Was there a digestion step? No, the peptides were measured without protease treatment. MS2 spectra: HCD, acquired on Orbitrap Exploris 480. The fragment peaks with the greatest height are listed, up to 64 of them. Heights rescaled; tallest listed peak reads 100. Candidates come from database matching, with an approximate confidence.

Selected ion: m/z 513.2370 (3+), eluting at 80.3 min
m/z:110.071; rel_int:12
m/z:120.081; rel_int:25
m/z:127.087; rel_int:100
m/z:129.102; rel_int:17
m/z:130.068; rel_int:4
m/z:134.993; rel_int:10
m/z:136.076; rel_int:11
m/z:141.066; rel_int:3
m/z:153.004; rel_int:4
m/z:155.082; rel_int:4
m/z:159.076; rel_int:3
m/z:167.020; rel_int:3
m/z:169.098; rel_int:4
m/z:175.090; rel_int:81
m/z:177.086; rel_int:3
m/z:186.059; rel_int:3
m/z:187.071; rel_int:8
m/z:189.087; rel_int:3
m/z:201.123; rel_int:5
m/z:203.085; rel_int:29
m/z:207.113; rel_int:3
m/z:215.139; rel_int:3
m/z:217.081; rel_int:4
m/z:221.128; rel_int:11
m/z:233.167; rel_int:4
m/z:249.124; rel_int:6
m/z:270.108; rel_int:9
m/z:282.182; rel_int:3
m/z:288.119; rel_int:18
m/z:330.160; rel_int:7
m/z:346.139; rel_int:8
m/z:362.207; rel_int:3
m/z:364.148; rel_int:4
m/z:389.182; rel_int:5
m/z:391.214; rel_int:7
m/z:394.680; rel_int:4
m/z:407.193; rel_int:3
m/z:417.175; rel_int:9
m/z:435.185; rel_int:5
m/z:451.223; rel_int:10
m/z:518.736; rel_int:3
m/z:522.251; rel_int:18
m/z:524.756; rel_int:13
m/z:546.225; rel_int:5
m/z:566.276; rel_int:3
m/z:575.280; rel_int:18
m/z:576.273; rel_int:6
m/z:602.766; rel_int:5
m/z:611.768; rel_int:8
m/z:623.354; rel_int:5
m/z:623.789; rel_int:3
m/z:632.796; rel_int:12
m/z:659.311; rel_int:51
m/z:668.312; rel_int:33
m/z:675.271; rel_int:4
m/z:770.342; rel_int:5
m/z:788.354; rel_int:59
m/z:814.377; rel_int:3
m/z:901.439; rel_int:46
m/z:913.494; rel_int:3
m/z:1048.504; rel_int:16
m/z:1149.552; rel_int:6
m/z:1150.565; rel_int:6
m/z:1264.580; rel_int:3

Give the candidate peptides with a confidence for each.
AMADTFLEHMCRL
Posterior probability: 0.99

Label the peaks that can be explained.
  391.21 y(3)+
  522.25 y(4)+
  659.31 y(5)+
  330.16 y(5)++
  788.35 y(6)+
  394.68 y(6)++
  901.44 y(7)+
  451.22 y(7)++
  1048.50 y(8)+
  524.76 y(8)++
  1149.55 y(9)+
  575.28 y(9)++
  1264.58 y(10)+
  632.80 y(10)++
  668.31 y(11)++
  203.09 b(2)+
  770.34 y(6)-H2O+
  566.28 y(9)-H2O++
  623.79 y(10)-H2O++
  175.09 a(2)+
  159.08 int. AD-CO
  187.07 int. AD
  189.09 int. DT-CO
  217.08 int. DT
  221.13 int. TF-CO
  249.12 int. TF
  270.11 int. ADT-H2O
  288.12 int. ADT
  346.14 int. DTF-H2O
  362.21 int. TFL
  364.15 int. DTF
  435.19 int. ADTF
  110.07 imm H
  120.08 imm F

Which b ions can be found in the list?
b2.

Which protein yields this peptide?
Pyruvate kinase PKM (PKM, P14618, Homo sapiens), residues 21 to 33.

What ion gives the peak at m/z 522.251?
m/z 522.251 represents y(4)+, namely the last 4 residues (MCRL), charge 1+.

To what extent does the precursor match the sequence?
That is an error of +0.3 ppm, since the calculated m/z is 513.2369.